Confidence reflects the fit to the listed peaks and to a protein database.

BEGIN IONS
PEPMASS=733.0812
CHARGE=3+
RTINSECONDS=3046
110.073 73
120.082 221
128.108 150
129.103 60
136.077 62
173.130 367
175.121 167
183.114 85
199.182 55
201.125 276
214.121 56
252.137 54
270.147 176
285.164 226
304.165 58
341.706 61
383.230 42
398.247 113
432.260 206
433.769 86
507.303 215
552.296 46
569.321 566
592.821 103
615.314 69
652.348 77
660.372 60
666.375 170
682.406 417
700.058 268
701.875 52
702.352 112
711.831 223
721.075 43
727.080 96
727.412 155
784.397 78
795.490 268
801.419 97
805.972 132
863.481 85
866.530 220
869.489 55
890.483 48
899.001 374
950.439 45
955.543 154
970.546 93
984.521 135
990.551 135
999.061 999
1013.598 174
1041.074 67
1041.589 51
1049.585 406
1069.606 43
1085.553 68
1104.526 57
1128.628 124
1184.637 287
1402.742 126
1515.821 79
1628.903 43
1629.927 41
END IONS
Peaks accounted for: y1 = 175.121; y2 = 304.165; y3 = 432.260; y4 = 569.321; y4++ = 285.164; y5 = 682.406; y5++ = 341.706; y6 = 795.490; y6++ = 398.247; y7 = 866.530; y7++ = 433.769; y8 = 1013.598; y8++ = 507.303; y9 = 1128.628; y13++ = 805.972; y14++ = 863.481; y15++ = 899.001; y16++ = 955.543; y17++ = 999.061; y17+++ = 666.375; y18++ = 1049.585; y18+++ = 700.058; b2 = 201.125; b9 = 970.546; b10 = 1069.606; b11 = 1184.637; b11++ = 592.821; b13 = 1402.742; b13++ = 701.875; b14 = 1515.821; b15 = 1628.903; y4-NH3 = 552.296; y15-NH3++ = 890.483; y17-NH3++ = 990.551; y18-NH3++ = 1041.074; b2-H2O = 183.114; b3-H2O = 270.147; b4-H2O = 383.230; a2 = 173.130; parent-H2O+++ = 727.080; parent-NH3+++ = 727.412; int. NV = 214.121; imm(H) = 110.073; imm(F) = 120.082
What it could be:
- VTSIADRLNVDFALIHKER, probability 99%
PTMs: none
Error: +9.2 ppm
Explained intensity: 84%
Backbone bonds with an ion: 16 of 18
From protein: Ribose-phosphate pyrophosphokinase 1 (PRPS1, P60891)
Species: Homo sapiens
Residues whose order the peaks leave open: R7-N9

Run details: Sample: Homo sapiens. Proteins were digested with trypsin. The spectra were recorded with HCD fragmentation.